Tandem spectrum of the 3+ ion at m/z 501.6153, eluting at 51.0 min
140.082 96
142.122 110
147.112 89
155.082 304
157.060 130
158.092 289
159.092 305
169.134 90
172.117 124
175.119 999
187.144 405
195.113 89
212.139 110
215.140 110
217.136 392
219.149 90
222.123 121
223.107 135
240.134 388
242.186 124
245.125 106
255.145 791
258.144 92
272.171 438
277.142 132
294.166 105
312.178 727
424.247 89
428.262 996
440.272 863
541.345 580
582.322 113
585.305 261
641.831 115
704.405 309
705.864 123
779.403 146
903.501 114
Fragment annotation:
* 175.119 = y(1)
* 272.171 = y(2)
* 428.262 = y(4)
* 541.345 = y(5)
* 704.405 = y(6)
* 903.501 = y(8)
* 215.140 = b(2)
* 158.092 = y(1)-NH3
* 255.145 = y(2)-NH3
* 582.322 = b(5)-H2O
* 187.144 = a(2)
* 240.134 = EK-H2O internal
* 258.144 = EK internal
Assignment: LTEKQAQYLGVPR
Match probability: 99%
Theoretical neutral mass: 1501.8253 Da
Intensity explained: 53%
Measured neutral mass: 1501.824 Da

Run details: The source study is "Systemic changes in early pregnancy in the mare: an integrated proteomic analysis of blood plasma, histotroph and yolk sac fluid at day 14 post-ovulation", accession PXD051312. The analysed material came from Equus caballus. Cleavage enzyme: trypsin. Method used for fragmentation: HCD.